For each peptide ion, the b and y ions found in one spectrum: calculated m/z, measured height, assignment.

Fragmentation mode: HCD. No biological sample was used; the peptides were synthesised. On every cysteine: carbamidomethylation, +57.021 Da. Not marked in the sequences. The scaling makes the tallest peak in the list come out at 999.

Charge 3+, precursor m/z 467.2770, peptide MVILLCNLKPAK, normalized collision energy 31
(147.113,660) "y1" / (218.150,114) "y2" / (222.152,61) "y4^2" / (231.116,825) "b2" / (315.203,999) "y3" / (344.200,229) "b3" /
(415.731,315) "y7^2" / (443.298,85) "y4" / (457.284,835) "b4" / (472.273,382) "y8^2" / (528.815,527) "y9^2" / (556.382,29) "y5" /
(570.368,6) "b5" / (585.357,347) "y10^2" / (634.892,30) "y11^2" / (670.425,95) "y6" / (830.455,272) "y7" / (943.539,494) "y8" /
(1056.623,135) "y9"

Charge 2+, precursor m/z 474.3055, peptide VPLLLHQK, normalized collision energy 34
(147.113,423) "y1" / (197.128,458) "b2" / (275.171,267) "y2" / (310.213,65) "b3" / (319.703,29) "y5^2" / (376.245,50) "y6^2" /
(412.230,550) "y3" / (424.771,999) "y7^2" / (525.314,381) "y4" / (638.398,999) "y5" / (751.482,865) "y6" / (848.535,404) "y7"

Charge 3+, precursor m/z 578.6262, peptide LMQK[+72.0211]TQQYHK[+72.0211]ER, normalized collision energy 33
(175.119,999) "y1" / (245.132,171) "b2" / (304.162,210) "y2" / (504.278,306) "y3" / (581.286,450) "y8^2" / (641.337,413) "y4" /
(681.344,486) "y9^2" / (804.400,619) "y5" / (810.894,148) "y11^2" / (932.458,312) "y6" / (1060.517,272) "y7" / (1161.565,582) "y8"

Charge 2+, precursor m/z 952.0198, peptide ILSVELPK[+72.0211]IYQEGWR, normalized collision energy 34
(175.119,245) "y1" / (227.175,195) "b2" / (314.207,105) "b3" / (418.220,107) "y3" / (542.318,66) "b5" / (624.822,65) "y9^2" /
(838.384,181) "y6" / (951.468,96) "y7" / (952.571,59) "b8" / (1151.584,67) "y8" / (1248.637,999) "y9" / (1361.721,211) "y10" /
(1490.764,173) "y11" / (1676.864,78) "y13"

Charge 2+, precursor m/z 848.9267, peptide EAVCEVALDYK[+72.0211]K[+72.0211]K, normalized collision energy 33
(147.113,264) "y1" / (201.087,545) "b2" / (300.155,176) "b3" / (347.229,501) "y2" / (547.345,304) "y3" / (710.408,424) "y4" /
(825.435,502) "y5" / (938.519,475) "y6" / (1009.556,999) "y7" / (1108.625,441) "y8" / (1237.667,289) "y9"

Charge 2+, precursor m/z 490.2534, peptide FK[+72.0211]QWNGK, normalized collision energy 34
(147.113,633) "y1" / (204.134,837) "y2" / (318.177,881) "y3" / (348.192,907) "b2" / (416.719,188) "y6^2" / (476.250,342) "b3" /
(504.257,878) "y4" / (632.315,999) "y5" / (662.330,66) "b4" / (832.431,889) "y6"

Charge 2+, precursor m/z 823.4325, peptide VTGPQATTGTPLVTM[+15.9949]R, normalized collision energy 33
(175.119,231) "y1" / (201.123,107) "b2" / (258.145,50) "b3" / (322.154,61) "y2" / (423.202,326) "y3" / (483.256,64) "b5" /
(522.270,142) "y4" / (554.293,105) "b6" / (694.864,171) "y13^2" / (732.407,799) "y6" / (756.389,41) "b8" / (773.898,36) "y15^2" /
(833.455,178) "y7" / (890.476,632) "y8" / (991.524,704) "y9" / (1092.572,999) "y10" / (1163.609,546) "y11" / (1291.667,104) "y12" /
(1445.742,55) "y14"

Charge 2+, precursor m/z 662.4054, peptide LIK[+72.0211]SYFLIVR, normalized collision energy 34
(175.119,239) "y1" / (227.175,117) "b2" / (274.187,77) "y2" / (339.197,17) "b5^2" / (387.271,102) "y3" / (427.292,101) "b3" /
(500.355,114) "y4" / (514.324,20) "b4" / (549.321,33) "y8^2" / (647.424,220) "y5" / (810.487,287) "y6" / (897.519,999) "y7" /
(1097.635,894) "y8" / (1210.719,44) "y9"

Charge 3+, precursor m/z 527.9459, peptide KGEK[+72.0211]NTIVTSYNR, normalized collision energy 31
(175.119,343) "y1" / (186.124,18) "b2" / (258.145,36) "b4^2" / (289.162,43) "y2" / (315.166,122) "b3" / (365.690,350) "b6^2" /
(422.232,46) "b7^2" / (452.225,271) "y3" / (515.282,53) "b4" / (539.257,433) "y4" / (565.806,35) "b10^2" / (629.325,97) "b5" /
(640.305,901) "y5" / (730.373,381) "b6" / (739.373,999) "y6" / (843.457,311) "b7" / (852.457,11) "y7" / (953.505,17) "y8" /
(1043.573,4) "b9" / (1067.548,4) "y9"